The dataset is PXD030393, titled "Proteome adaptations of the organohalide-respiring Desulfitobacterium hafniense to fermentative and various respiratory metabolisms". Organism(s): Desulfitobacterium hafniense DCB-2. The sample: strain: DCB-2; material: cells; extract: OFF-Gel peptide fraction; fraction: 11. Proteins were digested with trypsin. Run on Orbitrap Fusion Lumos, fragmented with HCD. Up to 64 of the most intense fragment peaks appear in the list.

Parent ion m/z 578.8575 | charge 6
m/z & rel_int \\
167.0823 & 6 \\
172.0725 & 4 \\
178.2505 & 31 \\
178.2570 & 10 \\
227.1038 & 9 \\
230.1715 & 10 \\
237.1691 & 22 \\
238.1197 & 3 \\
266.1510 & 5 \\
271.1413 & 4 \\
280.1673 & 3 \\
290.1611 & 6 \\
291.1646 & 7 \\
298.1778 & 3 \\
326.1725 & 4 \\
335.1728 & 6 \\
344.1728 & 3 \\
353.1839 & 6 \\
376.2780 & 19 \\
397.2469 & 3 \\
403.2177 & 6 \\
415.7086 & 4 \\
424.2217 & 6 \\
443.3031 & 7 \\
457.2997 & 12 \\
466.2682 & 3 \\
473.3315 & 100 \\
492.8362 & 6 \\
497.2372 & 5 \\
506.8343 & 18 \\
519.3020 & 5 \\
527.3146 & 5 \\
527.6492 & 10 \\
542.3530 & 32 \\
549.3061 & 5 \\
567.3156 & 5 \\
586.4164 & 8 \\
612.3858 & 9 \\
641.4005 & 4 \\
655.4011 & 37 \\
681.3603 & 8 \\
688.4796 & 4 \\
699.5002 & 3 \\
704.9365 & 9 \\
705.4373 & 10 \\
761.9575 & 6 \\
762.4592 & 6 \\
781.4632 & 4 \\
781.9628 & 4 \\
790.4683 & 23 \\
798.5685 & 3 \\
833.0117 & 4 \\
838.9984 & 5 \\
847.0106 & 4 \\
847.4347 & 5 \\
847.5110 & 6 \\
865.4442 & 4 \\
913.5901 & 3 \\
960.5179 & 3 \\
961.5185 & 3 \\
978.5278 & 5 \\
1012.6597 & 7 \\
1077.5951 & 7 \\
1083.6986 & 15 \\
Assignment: [+229.1629]-K[+229.1629]TPGAVAPEVNGLPPASITNPSLVIIPK[+229.1629]
Chance of being right: 99%
Molecular formula: C151[13C]12H274N35[15N]3O43; Error: +8.0 ppm; Explained intensity: 69%; Protein's organism: Desulfitobacterium hafniense
Ion assignments: {"y1": 376.2780, "y2": 473.3315, "y2^2": 237.1691, "y3": 586.4164, "y4": 699.5002, "y5": 798.5685, "b2": 688.4796, "b5": 913.5901, "b5^2": 457.2997, "b6": 1012.6597, "b6^2": 506.8343, "b7": 1083.6986, "b7^2": 542.3530, "b9^2": 655.4011, "b10^2": 704.9365, "b11^2": 761.9575, "b12^2": 790.4683, "b13^2": 847.0106, "b12-H2O^2": 781.4632, "internal-NG": 172.0725, "internal-PE": 227.1038, "internal-PPA": 266.1510, "internal-VNG": 271.1413, "internal-PSL-H2O": 280.1673, "internal-PSL": 298.1778, "internal-PEV": 326.1725, "internal-PPAS": 353.1839, "internal-PSLV": 397.2469, "internal-PPASI": 466.2682, "internal-PEVNG": 497.2372, "internal-PPASIT": 567.3156, "intact tag": 230.1715, "b10^2 13C": 705.4373, "b11^2 13C": 762.4592, "b12-H2O^2 13C": 781.9628, "b13^2 13C": 847.5110}